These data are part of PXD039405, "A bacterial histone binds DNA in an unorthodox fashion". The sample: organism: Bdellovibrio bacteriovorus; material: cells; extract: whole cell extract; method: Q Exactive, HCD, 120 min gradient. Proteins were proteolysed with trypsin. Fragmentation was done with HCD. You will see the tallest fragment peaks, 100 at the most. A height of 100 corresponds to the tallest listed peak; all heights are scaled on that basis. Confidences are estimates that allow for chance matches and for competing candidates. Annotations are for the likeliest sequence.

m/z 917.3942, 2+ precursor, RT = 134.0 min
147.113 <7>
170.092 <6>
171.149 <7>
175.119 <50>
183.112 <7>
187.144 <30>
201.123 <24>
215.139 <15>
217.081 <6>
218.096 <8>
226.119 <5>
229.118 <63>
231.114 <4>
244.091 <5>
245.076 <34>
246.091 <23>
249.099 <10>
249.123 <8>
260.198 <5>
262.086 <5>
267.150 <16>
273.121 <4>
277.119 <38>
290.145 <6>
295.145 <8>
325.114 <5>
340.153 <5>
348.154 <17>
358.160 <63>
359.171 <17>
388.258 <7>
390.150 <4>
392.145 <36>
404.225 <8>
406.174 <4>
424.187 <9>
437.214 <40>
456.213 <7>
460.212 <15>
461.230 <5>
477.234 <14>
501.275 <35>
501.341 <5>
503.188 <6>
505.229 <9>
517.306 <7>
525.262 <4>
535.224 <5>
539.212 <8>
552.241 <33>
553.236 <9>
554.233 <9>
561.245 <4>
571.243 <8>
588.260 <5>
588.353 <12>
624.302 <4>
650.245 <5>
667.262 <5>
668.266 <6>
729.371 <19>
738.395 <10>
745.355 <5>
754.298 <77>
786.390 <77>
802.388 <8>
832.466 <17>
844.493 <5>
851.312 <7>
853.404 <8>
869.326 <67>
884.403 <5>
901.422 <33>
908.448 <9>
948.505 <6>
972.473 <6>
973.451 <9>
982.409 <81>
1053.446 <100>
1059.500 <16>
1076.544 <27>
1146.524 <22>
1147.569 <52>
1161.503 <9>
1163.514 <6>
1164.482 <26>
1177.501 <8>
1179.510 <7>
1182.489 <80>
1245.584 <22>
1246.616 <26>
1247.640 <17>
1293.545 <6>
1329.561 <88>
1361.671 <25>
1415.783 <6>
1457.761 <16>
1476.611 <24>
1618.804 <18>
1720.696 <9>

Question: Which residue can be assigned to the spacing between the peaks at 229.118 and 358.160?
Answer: Difference 129.042, in line with glutamate (E) (residue mass 129.043).

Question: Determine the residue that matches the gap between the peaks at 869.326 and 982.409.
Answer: They sit 113.083 apart, and that matches leucine or isoleucine (L/I) (residue mass 113.084).

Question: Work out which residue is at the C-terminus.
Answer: That is arginine (R).

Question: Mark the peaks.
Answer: y1 (175.12); y2 (290.15); y3 (437.21); y4 (552.24); y5 (667.26); y6 (754.30); y7 (869.33); y8 (982.41); y9 (1053.45); y10 (1182.49); y11 (1329.56); y14 (1720.70); b2 (229.12); b3 (358.16); b4 (505.23); y2-NH3 (273.12); y5-NH3 (650.25); y7-H2O (851.31); y10-H2O (1164.48); b3-H2O (340.15); a2 (201.12); a4 (477.23); int DE-CO (217.08); int DE (245.08); int EF-CO (249.12); int FF-CO (267.15); int EF (277.12); int FF (295.15); int FEA (348.15); int DEF (392.15); int EFF-H2O (406.17); int EFF (424.19); int DEFF (539.21)

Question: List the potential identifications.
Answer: IDEFFEALDSDDFDR
Certainty: 99%
Other candidates: none in contention